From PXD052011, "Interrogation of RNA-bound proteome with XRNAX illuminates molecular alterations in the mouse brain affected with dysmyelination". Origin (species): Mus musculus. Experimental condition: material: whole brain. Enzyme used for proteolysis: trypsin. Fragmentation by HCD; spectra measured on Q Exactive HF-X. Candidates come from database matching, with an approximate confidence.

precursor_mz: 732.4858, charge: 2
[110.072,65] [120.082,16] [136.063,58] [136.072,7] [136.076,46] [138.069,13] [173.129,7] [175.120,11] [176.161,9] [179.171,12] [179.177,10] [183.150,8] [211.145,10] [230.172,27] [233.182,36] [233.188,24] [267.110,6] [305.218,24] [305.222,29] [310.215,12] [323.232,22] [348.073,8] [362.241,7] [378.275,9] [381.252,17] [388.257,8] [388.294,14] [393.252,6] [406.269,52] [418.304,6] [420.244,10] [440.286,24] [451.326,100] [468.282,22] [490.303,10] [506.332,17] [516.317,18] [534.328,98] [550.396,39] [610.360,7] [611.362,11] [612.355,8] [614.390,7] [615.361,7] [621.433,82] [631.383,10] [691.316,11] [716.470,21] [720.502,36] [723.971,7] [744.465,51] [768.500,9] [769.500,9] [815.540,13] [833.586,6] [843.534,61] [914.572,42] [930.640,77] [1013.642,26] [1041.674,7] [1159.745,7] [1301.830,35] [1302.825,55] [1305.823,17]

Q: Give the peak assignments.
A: 451.33 = y1 | 534.33 = b2 | 621.43 = y3 | 930.64 = y6 | 843.53 = b5 | 406.27 = b1 | 744.47 = b4 | 914.57 = b6 | 550.40 = y2 | 720.50 = y4 | 1013.64 = b7 | 305.22 = intact tag | 716.47 = a4 | 516.32 = b2-H2O | 506.33 = a2 | 381.25 = internal PLVA | 815.54 = a5 | 310.22 = internal PLV | 211.15 = internal PL | 631.38 = b3 | 378.28 = a1 | 183.15 = internal PL-CO | 1041.67 = y7-NH3 | 723.97 = prec-NH3(2+) | 833.59 = y5

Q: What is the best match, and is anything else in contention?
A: [TMTpro]-TQPLVAVK[TMTpro]
ID confidence: very high, 99%

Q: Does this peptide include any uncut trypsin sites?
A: Count: 0.